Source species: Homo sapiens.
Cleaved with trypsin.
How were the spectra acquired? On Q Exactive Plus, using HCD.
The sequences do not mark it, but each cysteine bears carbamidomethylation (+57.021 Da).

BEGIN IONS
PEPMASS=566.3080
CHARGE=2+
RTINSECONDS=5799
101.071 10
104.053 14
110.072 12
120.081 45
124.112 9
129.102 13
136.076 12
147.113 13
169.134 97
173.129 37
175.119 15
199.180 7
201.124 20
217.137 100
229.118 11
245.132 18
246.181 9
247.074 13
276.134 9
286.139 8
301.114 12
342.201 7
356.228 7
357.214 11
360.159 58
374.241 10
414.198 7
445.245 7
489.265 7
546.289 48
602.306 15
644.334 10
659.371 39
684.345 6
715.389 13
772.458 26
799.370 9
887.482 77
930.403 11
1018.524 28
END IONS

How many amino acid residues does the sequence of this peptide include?
It has 10 residues.

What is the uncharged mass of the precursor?
In daltons, 1130.601, from (m/z − 1.00728) × 2.

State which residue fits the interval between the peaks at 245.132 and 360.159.
A gap of 115.027 fits aspartate (D), residue mass 115.027.

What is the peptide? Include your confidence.
- IMDLLGDQVK: 99%

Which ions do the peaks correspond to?
m/z 217.137: a(2)
m/z 887.482: y(8)
m/z 360.159: b(3)
m/z 546.289: y(5)
m/z 659.371: y(6)
m/z 1018.524: y(9)
m/z 772.458: y(7)
m/z 201.124: int DL-CO
m/z 245.132: b(2)
m/z 104.053: immonium M
m/z 247.074: int MD
m/z 129.102: y(1)-H2O
m/z 147.113: y(1)
m/z 301.114: int GDQ
m/z 229.118: int DL
m/z 357.214: y(3)-NH3
m/z 101.071: immonium Q
m/z 374.241: y(3)
m/z 246.181: y(2)
m/z 286.139: int LGD
m/z 489.265: y(4)
m/z 342.201: int DLL
m/z 356.228: y(3)-H2O
m/z 414.198: int LGDQ